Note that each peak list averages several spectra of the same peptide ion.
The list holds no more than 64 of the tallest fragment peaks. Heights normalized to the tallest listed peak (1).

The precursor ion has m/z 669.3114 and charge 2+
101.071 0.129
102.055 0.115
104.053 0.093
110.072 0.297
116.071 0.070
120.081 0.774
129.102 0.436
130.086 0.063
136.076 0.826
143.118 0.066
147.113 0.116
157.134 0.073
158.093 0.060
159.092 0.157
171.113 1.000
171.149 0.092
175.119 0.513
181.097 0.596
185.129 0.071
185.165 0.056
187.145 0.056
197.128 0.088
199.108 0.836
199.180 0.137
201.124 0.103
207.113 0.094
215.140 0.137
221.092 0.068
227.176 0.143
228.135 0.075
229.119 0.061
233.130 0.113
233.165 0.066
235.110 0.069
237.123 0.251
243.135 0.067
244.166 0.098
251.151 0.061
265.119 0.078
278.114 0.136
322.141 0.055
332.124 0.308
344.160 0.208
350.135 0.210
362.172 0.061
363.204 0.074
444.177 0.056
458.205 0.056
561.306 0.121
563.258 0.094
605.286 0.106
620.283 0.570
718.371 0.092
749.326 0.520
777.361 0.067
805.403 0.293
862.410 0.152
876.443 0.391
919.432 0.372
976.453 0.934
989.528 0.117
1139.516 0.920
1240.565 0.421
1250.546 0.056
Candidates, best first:
#1 PTYGGLEGGAMER [0.99]
Mods: none
Theoretical neutral mass: 1336.6082 Da
Bonds covered: 9 of 12
Protein's organism: Escherichia coli
Fragment assignments:
  171.113 a2
  976.453 y10
  1139.516 y11
  199.108 b2
  136.076 Y immonium
  181.097 b2-18
  620.283 y6
  749.326 y7
  175.119 y1
  1240.565 y12
  919.432 y9
  332.124 internal AME
  237.123 internal TY-28
  344.160 b3-18
  862.410 y8
  215.140 internal LE-28
  278.114 internal YGG
  102.055 E immonium
  563.258 y5
  104.053 M immonium
  265.119 internal TY
  228.135 internal GGL
  221.092 internal YG
  243.135 internal LE
  362.172 b3
  158.093 y1-17
  458.205 b5-18
  322.141 internal TYG

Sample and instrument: Derived from Escherichia coli. Fragmentation used: HCD.